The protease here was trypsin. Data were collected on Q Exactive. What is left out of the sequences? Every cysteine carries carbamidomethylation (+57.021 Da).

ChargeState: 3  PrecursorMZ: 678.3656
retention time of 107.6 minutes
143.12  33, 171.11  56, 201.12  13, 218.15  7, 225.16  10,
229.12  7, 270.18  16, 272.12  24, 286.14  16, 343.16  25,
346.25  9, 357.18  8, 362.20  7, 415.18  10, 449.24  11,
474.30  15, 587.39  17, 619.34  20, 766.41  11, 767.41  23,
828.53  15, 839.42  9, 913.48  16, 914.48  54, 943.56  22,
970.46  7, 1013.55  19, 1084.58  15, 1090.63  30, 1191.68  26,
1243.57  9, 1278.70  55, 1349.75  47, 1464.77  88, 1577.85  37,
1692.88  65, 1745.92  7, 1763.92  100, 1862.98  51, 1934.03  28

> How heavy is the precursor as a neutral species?
It is 2032.075 Da, since (m/z − 1.00728) × 3 gives that value.

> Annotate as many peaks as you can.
[(143.12, "a2"), (171.11, "b2"), (201.12, "y2-17"), (218.15, "y2"), (229.12, "internal DI"), (270.18, "b3"), (286.14, "internal VAD"), (346.25, "y3"), (357.18, "internal DQI"), (415.18, "internal ADID"), (474.30, "y4"), (587.39, "y5"), (828.53, "y7"), (943.56, "y8"), (1090.63, "y9"), (1191.68, "y10"), (1278.70, "y11"), (1349.75, "y12"), (1464.77, "y13"), (1577.85, "y14"), (1692.88, "y15"), (1745.92, "y16-18"), (1763.92, "y16"), (1862.98, "y17"), (1934.03, "y18")]

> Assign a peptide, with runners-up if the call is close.
VAVADIDASTFDQIIQKAK
Assignment confidence: probable
Likely also present: GDVAVFFGLSGTGK, 2+, precursor 677.85. Ions: b3 272.12, b4 343.16, y4 362.20, y5 449.24, y7 619.34, y8 766.41, y9 913.48